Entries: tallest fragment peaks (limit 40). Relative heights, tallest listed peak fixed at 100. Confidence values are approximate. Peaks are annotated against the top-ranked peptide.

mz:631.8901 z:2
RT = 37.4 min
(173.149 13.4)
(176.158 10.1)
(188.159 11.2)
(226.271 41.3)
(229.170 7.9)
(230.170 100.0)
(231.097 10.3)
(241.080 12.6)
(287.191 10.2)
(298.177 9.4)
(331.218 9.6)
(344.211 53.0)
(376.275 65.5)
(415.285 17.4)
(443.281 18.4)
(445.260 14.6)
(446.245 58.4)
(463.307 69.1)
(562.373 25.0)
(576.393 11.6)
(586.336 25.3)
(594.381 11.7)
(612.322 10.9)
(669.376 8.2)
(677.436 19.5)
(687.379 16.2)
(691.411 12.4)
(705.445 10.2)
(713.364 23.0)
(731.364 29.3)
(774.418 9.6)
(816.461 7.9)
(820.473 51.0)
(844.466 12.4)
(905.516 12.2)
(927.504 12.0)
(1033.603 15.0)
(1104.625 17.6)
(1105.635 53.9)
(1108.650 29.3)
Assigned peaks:
230.170,cleaved tag
376.275,y1
344.211,y4-18^2+
687.379,b4
445.260,b2
576.393,y3
774.418,b5
331.218,b1
669.376,b4-18
Potential peptides:
1. (tmt)-TNLESLK(tmt) (near certain)
Formula: C50[13C]8H101N11[15N]2O17 | Theoretical neutral mass: 1261.7647 Da | Matched intensity: 30% | Backbone bonds with an ion: 5 of 6 | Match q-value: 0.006

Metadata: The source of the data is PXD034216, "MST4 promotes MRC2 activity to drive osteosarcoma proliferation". Species: Homo sapiens. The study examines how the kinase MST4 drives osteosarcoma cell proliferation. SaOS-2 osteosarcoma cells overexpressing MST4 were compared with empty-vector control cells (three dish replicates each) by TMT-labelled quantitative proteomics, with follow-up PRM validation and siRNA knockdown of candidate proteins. Sample conditions: strain: SaOS-2; material: osteosarcoma cells; tmt mix: MST4 overexpression and empty vector control, three replicates each. The enzyme used for digestion was trypsin. MS instrument: Orbitrap Fusion | fragmentation: HCD.